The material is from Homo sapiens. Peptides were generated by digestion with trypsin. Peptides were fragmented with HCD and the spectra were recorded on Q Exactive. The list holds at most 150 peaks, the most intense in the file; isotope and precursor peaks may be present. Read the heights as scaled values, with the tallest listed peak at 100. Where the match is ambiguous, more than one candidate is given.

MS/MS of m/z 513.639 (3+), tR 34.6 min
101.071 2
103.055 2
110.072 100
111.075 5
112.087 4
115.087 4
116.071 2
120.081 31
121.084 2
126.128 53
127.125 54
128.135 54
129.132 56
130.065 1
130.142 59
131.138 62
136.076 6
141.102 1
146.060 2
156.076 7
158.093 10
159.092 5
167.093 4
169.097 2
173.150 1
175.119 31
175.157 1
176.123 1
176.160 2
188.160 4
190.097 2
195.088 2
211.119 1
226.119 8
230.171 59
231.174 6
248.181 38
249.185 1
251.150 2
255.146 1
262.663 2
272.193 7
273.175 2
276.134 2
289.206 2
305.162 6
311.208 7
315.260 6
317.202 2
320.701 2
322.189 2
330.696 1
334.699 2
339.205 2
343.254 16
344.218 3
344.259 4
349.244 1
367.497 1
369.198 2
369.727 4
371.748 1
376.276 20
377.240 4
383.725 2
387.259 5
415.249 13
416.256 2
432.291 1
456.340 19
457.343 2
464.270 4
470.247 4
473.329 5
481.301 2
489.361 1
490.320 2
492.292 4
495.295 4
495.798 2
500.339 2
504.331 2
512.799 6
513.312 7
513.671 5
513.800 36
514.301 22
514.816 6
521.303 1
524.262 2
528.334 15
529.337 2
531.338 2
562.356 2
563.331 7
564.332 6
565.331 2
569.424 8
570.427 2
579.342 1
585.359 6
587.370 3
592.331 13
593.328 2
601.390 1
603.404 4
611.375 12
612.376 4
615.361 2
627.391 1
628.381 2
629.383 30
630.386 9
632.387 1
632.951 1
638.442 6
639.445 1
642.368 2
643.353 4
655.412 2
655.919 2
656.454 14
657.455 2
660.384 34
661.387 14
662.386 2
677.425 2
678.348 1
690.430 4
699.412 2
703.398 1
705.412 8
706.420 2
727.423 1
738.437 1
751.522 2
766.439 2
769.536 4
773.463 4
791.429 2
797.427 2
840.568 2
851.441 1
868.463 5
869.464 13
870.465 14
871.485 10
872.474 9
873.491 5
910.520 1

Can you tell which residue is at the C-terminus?
R (arginine).

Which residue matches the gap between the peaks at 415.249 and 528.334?
They sit 113.085 apart, and that matches leucine or isoleucine (L/I) (residue mass 113.084).

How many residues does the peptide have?
12 amino acid residues.

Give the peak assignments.
175.119	y1 +R
322.189	y2 +F
492.292	y4 +GI
563.331	y5 +A
660.384	y6 +P
330.696	y6++
773.463	y7 +L
910.520	y8 +H
344.218	b1 +[TMT6plex]-N
415.249	b2 +A
528.334	b3 +I
629.383	b4 +T
766.439	b5 +H
383.725	b5++
158.093	y1-NH3
305.162	y2-NH3
643.353	y6-NH3
611.375	b4-H2O
387.259	a2
500.339	a3
601.390	a4
141.102	PA-CO internal
169.097	PA internal
226.119	PAG internal
251.150	HL internal
339.205	LPAG internal
110.072	imm(H)
112.087	imm(R-NH3)
120.081	imm(F)
230.171	tag ion
126.128	tag reporter
127.125	tag reporter
128.135	tag reporter
129.132	tag reporter
130.142	tag reporter
131.138	tag reporter
111.075	imm(H) 13C
121.084	imm(F) 13C
176.123	y1 13C
231.174	tag ion 13C
416.256	b2 13C
529.337	b3 13C
612.376	b4-H2O 13C
630.386	b4 13C
661.387	y6 13C
662.386	y6 13C2

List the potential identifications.
[TMT6plex]-NAITHLPAGIFR
Confidence: very strong
Competing matches: none

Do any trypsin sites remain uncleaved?
No missed cleavages.

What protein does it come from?
Carboxypeptidase N subunit 2 (CPN2, P22792), residues 323 to 334.